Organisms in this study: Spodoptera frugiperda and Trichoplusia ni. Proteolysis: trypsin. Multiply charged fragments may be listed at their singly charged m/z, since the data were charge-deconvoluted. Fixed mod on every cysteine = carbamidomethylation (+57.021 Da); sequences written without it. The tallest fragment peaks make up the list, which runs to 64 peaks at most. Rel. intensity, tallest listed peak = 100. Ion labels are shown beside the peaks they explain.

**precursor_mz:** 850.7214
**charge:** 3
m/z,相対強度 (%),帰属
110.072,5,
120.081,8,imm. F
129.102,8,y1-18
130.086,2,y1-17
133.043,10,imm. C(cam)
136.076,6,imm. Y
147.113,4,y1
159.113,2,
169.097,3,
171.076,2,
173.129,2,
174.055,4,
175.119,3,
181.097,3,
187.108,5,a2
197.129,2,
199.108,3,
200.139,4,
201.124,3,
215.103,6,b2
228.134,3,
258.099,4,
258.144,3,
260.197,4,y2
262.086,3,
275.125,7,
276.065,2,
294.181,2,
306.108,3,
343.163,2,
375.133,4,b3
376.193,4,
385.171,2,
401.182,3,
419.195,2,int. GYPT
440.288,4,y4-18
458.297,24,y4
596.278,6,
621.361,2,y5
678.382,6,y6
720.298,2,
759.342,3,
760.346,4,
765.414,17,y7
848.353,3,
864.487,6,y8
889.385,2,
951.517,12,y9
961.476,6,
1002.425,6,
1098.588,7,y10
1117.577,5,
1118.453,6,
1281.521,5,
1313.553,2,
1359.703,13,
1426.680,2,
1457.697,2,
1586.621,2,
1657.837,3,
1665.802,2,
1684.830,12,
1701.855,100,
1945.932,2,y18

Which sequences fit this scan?
VDCTEGGKSTCEQFSVSGYPTLK (prob. 99%)

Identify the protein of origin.
Protein disulfide-isomerase (LOC118272081, A0A9R0D8G2, Spodoptera frugiperda), residues 80 to 102 (shared; other genes: 2).

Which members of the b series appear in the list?
b2 and b3.

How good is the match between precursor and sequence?
The calculated m/z comes out at 850.7211, for an error of +0.4 ppm.

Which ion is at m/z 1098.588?
Peak m/z 1098.588 -> y10: the last 10 residues (FSVSGYPTLK), charge 1+.